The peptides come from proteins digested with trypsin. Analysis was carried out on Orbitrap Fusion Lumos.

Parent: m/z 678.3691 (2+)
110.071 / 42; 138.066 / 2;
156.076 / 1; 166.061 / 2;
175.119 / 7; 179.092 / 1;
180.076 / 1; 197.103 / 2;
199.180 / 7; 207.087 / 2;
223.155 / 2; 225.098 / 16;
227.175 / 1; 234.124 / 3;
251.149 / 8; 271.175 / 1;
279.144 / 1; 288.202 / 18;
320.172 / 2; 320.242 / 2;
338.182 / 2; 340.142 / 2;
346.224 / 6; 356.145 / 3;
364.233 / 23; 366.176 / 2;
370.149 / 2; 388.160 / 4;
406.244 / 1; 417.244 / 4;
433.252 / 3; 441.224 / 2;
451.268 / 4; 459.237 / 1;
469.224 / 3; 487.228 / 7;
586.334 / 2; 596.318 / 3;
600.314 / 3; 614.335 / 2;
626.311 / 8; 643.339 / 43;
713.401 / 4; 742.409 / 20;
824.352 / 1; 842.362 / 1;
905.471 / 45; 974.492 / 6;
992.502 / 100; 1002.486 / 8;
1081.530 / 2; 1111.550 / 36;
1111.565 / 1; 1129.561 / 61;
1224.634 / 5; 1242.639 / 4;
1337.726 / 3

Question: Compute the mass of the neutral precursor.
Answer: 1354.724 Da. Working: subtract the proton mass 1.00728 from the m/z, then multiply by 2.

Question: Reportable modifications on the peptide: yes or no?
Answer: No, there is none to report.

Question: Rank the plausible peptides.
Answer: ILHSYVPEEIR
Probability correct: 0.99

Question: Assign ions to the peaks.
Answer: H immonium = 110.071 | y1+ = 175.119 | internal HS-CO = 197.103 | a2+ = 199.180 | internal HS-H2O = 207.087 | internal LH-CO = 223.155 | internal HS = 225.098 | b2+ = 227.175 | internal LH = 251.149 | y2-NH3+ = 271.175 | y2+ = 288.202 | internal LHS-H2O = 320.172 | internal LHS = 338.182 | b3-H2O+ = 346.224 | internal PEE = 356.145 | b3+ = 364.233 | internal HSY-H2O = 370.149 | internal HSY = 388.160 | y3+ = 417.244 | b4-H2O+ = 433.252 | b4+ = 451.268 | internal HSYV = 487.228 | b5-H2O+ = 596.318 | y5-NH3+ = 626.311 | y5+ = 643.339 | b6+ = 713.401 | y6+ = 742.409 | y7+ = 905.471 | y8-H2O+ = 974.492 | y8+ = 992.502 | y9-H2O+ = 1111.550 | y9+ = 1129.561 | y10-H2O+ = 1224.634 | y10+ = 1242.639

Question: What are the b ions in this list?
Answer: b2, b3, b4 and b6.

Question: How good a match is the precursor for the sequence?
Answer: Against the calculated m/z of 678.3695, the error is -0.6 ppm.

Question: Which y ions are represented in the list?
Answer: y1, y2, y3, y5, y6, y7, y8, y9 and y10.